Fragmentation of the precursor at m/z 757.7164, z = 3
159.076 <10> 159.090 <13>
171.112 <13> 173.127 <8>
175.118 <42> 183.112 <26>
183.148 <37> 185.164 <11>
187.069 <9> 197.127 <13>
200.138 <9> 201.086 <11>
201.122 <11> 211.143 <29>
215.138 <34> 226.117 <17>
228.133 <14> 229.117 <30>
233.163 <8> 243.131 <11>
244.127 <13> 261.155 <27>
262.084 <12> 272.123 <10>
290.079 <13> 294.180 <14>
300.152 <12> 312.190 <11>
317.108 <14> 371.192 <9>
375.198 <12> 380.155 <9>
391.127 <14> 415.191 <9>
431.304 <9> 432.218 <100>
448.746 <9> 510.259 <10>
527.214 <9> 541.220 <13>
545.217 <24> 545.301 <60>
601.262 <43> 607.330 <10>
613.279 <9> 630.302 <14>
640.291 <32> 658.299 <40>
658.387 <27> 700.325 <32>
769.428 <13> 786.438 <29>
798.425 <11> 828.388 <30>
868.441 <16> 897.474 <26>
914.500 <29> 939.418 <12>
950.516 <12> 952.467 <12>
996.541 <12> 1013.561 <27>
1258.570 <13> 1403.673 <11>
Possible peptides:
1. IGSGDEVPITC[+57.0215]EVQQLLGNNK (high, 99%)
Modifications: carbamidomethylation on C11 | Formula: C95H159N27O35S | Mass error: +2.7 ppm | Backbone bonds with an ion: 11 of 20 | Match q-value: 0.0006 | Cleavage: one end was not made by the enzyme
Fragment ions:
- y2, 261.155
- y3, 375.198
- y4, 432.218
- y5, 545.301
- y6, 658.387
- y7, 786.438
- y8, 914.500
- y9, 1013.561
- y12, 1403.673
- b2, 171.112
- b7, 658.299
- b9, 868.441
- b12, 1258.570
- y2-NH3, 244.127
- y4-NH3, 415.191
- y7-NH3, 769.428
- y8-NH3, 897.474
- y9-NH3, 996.541
- y14-H2O++, 798.425
- b6-H2O, 541.220
- b7-H2O, 640.291
- a7, 630.302
- int(PI-CO), 183.148
- int(VP), 197.127
- int(VQ-CO), 200.138
- int(EV-CO), 201.122
- int(PI), 211.143
- int(IT), 215.138
- int(VQ), 228.133
- int(EV), 229.117
- int(TC[+57.0215]), 262.084
- int(C[+57.0215]E), 290.079
- int(PIT-H2O), 294.180
- int(PIT), 312.190
- int(GSGD), 317.108
- int(TC[+57.0215]E), 391.127
- int(PITC[+57.0215]E), 601.262
- int(PITC[+57.0215]EV), 700.325

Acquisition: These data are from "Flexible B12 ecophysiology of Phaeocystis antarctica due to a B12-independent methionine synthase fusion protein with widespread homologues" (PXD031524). The sample under study is from Phaeocystis antarctica. The digest was prepared with trypsin. The spectra were recorded on Q Exactive.